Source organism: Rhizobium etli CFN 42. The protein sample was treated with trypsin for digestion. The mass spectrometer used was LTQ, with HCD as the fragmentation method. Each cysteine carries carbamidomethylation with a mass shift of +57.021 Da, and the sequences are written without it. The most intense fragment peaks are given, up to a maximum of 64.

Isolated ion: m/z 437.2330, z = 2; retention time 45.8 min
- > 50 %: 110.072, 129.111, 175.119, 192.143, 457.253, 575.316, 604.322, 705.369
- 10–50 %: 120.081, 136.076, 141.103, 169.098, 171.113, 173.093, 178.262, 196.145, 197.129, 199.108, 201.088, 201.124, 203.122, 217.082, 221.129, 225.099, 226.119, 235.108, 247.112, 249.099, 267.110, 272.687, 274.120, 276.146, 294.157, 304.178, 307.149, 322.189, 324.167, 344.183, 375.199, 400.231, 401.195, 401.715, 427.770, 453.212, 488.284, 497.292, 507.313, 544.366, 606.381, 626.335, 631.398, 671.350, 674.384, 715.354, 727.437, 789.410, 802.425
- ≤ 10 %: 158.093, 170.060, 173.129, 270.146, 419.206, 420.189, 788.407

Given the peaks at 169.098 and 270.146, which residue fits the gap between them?
Gap of 101.048 observed, consistent with residue mass 101.048 for threonine (T).

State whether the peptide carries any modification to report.
No modifications to list.

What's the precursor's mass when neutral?
Take the m/z, subtract 1.00728, multiply what remains by 2, and you get 872.451 Da.

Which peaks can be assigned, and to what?
705.37: y6, 175.12: y1, 604.32: y5, 457.25: y4, 401.72: y7²⁺, 141.10: a2, 120.08: immonium F, 400.23: y3, 169.10: b2, 344.18: y6-H2O²⁺, 802.43: y7, 158.09: y1-NH3, 270.15: b3

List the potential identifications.
APTFGPQR
ID confidence: very strong, 99%

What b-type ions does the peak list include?
b2 and b3.